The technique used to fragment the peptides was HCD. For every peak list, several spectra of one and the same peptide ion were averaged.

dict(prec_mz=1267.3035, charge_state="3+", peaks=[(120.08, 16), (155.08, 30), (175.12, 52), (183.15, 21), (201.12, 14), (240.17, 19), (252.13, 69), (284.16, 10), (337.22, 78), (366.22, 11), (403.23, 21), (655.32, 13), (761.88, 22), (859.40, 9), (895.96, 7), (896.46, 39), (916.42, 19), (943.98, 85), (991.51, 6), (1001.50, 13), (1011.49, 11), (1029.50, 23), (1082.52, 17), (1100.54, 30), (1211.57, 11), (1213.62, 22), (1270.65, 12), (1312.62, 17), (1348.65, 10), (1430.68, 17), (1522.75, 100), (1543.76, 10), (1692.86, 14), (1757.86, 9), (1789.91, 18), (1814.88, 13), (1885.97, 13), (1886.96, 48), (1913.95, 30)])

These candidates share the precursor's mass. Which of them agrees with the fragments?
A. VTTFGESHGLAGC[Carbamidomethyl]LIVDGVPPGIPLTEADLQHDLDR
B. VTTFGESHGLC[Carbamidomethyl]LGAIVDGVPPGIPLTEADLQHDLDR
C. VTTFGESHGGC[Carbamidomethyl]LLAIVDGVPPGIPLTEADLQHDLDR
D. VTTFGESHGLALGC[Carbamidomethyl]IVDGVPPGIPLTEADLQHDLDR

Option D: VTTFGESHGLALGC[Carbamidomethyl]IVDGVPPGIPLTEADLQHDLDR. The number of matched b and y ions is 24 for A, 23 for B, 22 for C and 26 for D.

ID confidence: 99%
Peak assignments: 1522.75 [y13+] | 943.98 [y17++] | 252.13 [internal-PPG] | 175.12 [y1+] | 1886.96 [y17+] | 896.46 [y7+] | 155.08 [internal-PG] | 1913.95 [b19+] | 1100.54 [b11+] | 1029.50 [b10+] | 761.88 [y13++] | 1213.62 [b12+] | 403.23 [y3+] | 916.42 [b9+] | 1789.91 [y16+] | 1312.62 [y11+] | 1082.52 [y9+] | 1430.68 [b14+] | 120.08 [imm(F)] | 201.12 [b2+] | 1692.86 [y15+] | 1814.88 [b18+] | 655.32 [y5+] | 1001.50 [a10+] | 1885.97 [a19+] | 1270.65 [b13+] | 1011.49 [y8+] | 1211.57 [y10+] | 284.16 [b3-H2O+] | 1543.76 [b15+] | 1757.86 [b17+] | 859.40 [b8+]